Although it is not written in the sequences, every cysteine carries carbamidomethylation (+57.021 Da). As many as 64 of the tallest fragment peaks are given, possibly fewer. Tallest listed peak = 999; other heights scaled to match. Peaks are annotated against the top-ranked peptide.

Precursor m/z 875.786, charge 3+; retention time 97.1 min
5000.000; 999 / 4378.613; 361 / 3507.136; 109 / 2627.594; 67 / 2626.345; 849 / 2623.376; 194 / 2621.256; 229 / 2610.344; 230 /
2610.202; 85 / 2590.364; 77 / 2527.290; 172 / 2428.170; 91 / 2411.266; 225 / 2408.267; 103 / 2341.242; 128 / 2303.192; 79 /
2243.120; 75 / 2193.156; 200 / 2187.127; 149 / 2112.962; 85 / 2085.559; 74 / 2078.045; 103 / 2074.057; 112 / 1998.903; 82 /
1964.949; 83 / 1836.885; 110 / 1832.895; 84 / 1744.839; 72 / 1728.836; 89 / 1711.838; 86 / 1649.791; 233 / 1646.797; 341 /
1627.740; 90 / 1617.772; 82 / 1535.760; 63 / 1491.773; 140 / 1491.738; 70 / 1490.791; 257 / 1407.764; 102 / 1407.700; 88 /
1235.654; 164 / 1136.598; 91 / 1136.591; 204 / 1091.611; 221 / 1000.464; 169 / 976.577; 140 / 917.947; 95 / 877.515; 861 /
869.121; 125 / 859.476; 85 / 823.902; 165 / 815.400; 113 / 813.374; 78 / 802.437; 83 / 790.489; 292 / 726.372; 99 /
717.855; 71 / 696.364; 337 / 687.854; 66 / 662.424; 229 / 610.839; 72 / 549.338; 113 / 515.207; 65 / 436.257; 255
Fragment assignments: {"y4": 436.257, "y5": 549.338, "y6": 662.424, "y7": 790.489, "b7": 813.374, "y8": 877.515, "y9": 976.577, "y10": 1091.611, "b10": 1136.591, "b11": 1235.654, "b15": 1649.791, "y20": 2193.156, "b21-H2O": 2243.120, "y22": 2411.266}
First choice: VDAFGWHPIIVNGQDVSQLLAAFK [strong, 90%]
Calculated mass: 2624.3751 Da
Bonds covered: 12 of 23
Observed mass: 2624.336 Da

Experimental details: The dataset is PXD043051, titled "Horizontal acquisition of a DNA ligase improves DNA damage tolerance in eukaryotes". The sample originates from Adineta vaga. The sample: material: whole animal soluble protein extract. Enzymatic digestion was performed using trypsin. The measurements were made on timsTOF Pro.